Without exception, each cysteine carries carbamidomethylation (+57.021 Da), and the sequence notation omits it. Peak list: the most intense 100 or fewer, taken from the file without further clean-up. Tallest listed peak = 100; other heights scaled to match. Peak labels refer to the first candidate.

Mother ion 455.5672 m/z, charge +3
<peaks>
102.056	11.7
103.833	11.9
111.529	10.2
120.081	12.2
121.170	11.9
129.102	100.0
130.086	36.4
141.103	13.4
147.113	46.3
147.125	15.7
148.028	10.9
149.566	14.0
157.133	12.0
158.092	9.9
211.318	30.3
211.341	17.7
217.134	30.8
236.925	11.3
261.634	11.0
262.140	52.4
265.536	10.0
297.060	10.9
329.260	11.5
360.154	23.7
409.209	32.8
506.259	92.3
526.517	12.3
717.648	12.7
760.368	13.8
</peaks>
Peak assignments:
147.113 → y1 +K
262.140 → y2 +D
409.209 → y3 +F
506.259 → y4 +P
760.368 → b7
129.102 → y1-H2O
130.086 → y1-NH3
360.154 → internal PFD
102.056 → immonium E
120.081 → immonium F
What it could be:
1) KICEATGVPFDK (very likely)
Modifications: only the fixed ones; Chemical formula: C60H97N15O19S; Error: -0.6 ppm; Bonds covered: 5 of 11; Order not shown by the fragments: K1-G7

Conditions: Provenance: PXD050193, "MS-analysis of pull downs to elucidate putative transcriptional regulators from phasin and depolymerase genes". Biological source: Cupriavidus necator H16. Recorded for this sample: strain: Re2058/pCB113 (derived from H16); material: promoter pull-down eluate from crude protein extract; medium: mineral salts medium with canola oil and urea; treatment: promoter DNA pull-down. Proteolysis: trypsin. Measured on Q Exactive HF. Fragment peaks have been charge-reduced to 1+ wherever their charge could be determined.